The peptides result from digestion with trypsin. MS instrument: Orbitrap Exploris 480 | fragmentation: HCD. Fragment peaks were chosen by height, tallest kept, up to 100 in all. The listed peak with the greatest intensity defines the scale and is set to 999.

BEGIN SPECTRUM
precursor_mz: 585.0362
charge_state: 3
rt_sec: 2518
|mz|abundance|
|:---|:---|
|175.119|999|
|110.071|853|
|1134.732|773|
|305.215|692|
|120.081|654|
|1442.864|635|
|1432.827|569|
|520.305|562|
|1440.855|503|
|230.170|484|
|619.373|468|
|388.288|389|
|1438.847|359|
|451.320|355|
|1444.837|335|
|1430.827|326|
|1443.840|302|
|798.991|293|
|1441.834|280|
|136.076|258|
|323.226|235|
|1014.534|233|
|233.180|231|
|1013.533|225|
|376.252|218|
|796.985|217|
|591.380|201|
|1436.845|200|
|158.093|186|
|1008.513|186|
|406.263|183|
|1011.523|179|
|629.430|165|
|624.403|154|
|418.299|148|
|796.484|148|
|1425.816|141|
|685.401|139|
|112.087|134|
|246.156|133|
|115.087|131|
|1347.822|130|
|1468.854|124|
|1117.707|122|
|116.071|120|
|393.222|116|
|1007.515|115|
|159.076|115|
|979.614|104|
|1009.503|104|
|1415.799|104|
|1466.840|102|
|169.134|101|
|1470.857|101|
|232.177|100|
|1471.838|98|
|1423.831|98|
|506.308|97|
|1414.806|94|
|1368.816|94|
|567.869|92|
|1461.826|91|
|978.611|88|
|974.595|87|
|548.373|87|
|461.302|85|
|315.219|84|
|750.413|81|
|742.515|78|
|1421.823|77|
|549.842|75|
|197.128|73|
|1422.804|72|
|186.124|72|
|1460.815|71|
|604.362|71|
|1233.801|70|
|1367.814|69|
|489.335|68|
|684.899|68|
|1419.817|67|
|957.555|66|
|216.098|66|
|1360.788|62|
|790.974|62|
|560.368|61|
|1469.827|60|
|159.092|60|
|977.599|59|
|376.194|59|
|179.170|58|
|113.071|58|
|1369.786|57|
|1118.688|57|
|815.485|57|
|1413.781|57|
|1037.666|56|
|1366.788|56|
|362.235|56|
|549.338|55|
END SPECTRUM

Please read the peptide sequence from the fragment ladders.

For the precursor at m/z 585.0362 in charge state 3+, the neutral mass is 1752.087 Da.

y series from the C-terminal end, starting value H2O + H+ (19.018):
y1 175.119: +156.101 = R
y2 246.156: +71.037 = A
y3 393.222: +147.066 = F
y4 506.308: +113.086 = L/I
y? 1134.732: +628.424 = a gap that this step does not resolve
y? 1233.801: +99.069 = V
MH+ - last y ion: 519.29 = possibly N + T, or Q + S, after taking off the terminal +304.21 (order not shown)

b-ion ladder, read starting at the N-terminus, from a single proton (1.007):
b1 406.263: +405.256 = T with the terminal +304.21
b2 520.305: +114.042 = N
b3 619.373: +99.068 = V

Combined: [TMTpro]-TNV(628.424 Da)LFAR. These steps give only the mass of each gap. Leu and Ile weigh the same, so both are written L.

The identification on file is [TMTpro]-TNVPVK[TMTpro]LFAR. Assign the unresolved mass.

628.424: PVK[TMTpro], 628.423 by calculation
The whole peptide comes to 1752.091 Da, against 1752.087 measured.

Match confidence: 0.99
Annotation: 175.119 -> y1, 1134.732 -> y7, 305.215 -> cleaved tag, 120.081 -> imm(F), 520.305 -> b2, 619.373 -> b3, 591.380 -> a3, 158.093 -> y1-17, 406.263 -> b1, 629.430 -> internal-PVK[TMTpro], 624.403 -> b6(2+), 112.087 -> imm(R-17), 246.156 -> y2, 1117.707 -> y7-17, 393.222 -> y3, 506.308 -> y4, 567.869 -> y7(2+), 742.515 -> internal-PVK[TMTpro]L, 1233.801 -> y8, 376.194 -> y3-17